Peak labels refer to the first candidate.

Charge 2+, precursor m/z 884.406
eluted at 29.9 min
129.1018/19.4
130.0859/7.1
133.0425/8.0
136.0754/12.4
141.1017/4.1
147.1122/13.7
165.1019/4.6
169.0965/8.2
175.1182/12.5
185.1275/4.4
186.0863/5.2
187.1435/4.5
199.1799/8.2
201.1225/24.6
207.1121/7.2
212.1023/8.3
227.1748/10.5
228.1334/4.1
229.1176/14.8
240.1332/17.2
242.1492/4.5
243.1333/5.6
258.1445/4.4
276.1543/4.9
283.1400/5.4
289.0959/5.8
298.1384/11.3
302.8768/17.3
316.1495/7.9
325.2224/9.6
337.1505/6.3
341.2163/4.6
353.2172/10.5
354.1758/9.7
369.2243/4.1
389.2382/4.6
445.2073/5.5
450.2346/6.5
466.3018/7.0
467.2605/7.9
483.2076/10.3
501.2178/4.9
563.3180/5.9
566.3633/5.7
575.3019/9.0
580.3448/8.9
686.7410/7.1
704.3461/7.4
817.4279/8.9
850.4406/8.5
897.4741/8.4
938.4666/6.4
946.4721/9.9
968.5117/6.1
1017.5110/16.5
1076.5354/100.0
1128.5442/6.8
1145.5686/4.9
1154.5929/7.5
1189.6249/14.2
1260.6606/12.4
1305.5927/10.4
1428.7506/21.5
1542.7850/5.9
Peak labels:
201.12 a2
129.10 y1-H2O
1017.51 y9
229.12 b2
147.11 y1
298.14 b3-H2O
1305.59 y11
946.47 y8
575.30 y5
817.43 y7
133.04 C(cam) immonium
316.15 b3
704.35 y6
130.09 y1-NH3
1128.54 y10-NH3
445.21 b4-H2O
276.15 y2
1145.57 y10
389.24 y3
258.14 y2-H2O
Proposed sequence: DLSFC[+57.0215]QAELEADLEK
Confidence in the match: 99%
Modifications: carbamidomethylation on C5
Elemental formula: C75H118N18O29S
Calculated monoisotopic mass: 1766.8033 Da
Explained intensity: 31%
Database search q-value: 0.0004
Protein match: Sorbin and SH3 domain-containing protein 1 (Sorbs1, Q62417)
Position in protein: 374-388
Species: Mus musculus
Measured neutral mass: 1766.797 Da
Stretches of unproven order: D1-L2, A11-D12

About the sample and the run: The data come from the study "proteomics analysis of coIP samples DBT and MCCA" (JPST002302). Source organism: Mus musculus. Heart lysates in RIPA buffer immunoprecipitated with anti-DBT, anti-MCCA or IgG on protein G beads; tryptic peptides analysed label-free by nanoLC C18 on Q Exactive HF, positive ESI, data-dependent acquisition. Sample conditions: genotype: wild type; treatment: anti-MCCA antibody pull-down. For digestion, trypsin was used. Spectra were acquired by HCD fragmentation.